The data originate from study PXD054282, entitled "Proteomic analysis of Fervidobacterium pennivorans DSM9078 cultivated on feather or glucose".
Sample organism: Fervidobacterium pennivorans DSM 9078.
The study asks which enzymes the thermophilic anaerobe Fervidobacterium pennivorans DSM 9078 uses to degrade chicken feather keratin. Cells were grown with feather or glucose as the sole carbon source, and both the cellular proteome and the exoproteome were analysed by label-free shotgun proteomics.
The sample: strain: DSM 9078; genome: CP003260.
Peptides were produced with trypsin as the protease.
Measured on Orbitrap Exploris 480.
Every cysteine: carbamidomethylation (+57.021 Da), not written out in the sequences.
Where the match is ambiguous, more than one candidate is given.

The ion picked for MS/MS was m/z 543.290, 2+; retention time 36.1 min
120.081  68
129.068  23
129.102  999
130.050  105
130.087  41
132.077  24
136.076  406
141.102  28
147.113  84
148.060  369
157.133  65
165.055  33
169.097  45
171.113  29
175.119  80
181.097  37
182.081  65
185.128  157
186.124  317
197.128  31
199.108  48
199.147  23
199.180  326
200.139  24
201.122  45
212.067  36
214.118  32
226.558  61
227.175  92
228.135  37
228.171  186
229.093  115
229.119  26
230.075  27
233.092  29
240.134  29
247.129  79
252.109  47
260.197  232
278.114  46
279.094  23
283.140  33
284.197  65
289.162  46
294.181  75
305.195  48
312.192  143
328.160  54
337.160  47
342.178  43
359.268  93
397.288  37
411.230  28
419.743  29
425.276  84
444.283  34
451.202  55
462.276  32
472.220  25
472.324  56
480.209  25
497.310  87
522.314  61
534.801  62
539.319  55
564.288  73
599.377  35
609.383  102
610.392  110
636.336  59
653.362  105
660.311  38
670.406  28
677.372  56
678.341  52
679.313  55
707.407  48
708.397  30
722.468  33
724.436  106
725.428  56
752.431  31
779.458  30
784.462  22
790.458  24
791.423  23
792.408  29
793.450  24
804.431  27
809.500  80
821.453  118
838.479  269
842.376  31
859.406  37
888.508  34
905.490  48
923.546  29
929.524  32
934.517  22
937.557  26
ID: IIAQHNLNY
Assignment confidence: 60%
Competing matches: other, 40%
Precursor neutral mass: 1084.565 Da
Annotation: 136.076 = imm Y; 182.081 = y1; 199.180 = a2; 227.175 = b2; 278.114 = y2-H2O; 279.094 = y2-NH3; 660.311 = y5; 677.372 = b6; 790.458 = b7; 842.376 = y7-NH3; 859.406 = y7